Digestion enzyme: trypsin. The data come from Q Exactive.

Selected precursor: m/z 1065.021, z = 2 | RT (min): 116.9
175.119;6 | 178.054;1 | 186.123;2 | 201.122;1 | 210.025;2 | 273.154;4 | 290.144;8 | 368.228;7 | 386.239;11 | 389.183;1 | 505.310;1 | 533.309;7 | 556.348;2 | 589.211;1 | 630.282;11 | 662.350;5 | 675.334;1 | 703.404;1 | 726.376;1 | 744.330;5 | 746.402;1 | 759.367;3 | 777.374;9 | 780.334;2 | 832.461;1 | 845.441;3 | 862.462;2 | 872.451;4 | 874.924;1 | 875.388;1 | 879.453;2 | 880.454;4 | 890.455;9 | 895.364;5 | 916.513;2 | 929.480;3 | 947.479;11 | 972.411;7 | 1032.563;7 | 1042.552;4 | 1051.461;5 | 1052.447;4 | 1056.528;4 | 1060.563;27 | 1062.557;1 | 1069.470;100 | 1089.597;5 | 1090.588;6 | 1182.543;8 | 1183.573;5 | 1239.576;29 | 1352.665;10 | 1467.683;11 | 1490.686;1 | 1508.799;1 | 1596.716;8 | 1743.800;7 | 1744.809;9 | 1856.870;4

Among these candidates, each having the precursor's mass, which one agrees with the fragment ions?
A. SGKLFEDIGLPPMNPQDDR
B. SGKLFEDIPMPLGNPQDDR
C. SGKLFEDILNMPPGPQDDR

SGKLFEDIGLPPMNPQDDR, listed as A. How many b and y ions match? 21 for A, 16 for B and 15 for C.

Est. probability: 99%
Ion assignments: 175.119 y1, 186.123 int. GK, 273.154 b3, 290.144 y2, 368.228 b4-H2O, 386.239 b4, 505.310 a5, 533.309 b5, 630.282 y5, 662.350 b6, 744.330 y6, 759.367 b7-H2O, 777.374 b7, 862.462 a8, 872.451 b8-H2O, 890.455 b8, 929.480 b9-H2O, 947.479 b9, 972.411 y8, 1032.563 a10, 1042.552 b10-H2O, 1051.461 y9-H2O, 1052.447 y9-NH3, 1060.563 b10, 1069.470 y9, 1182.543 y10, 1239.576 y11, 1352.665 y12, 1467.683 y13, 1596.716 y14, 1743.800 y15, 1744.809 y15 isotope, 1856.870 y16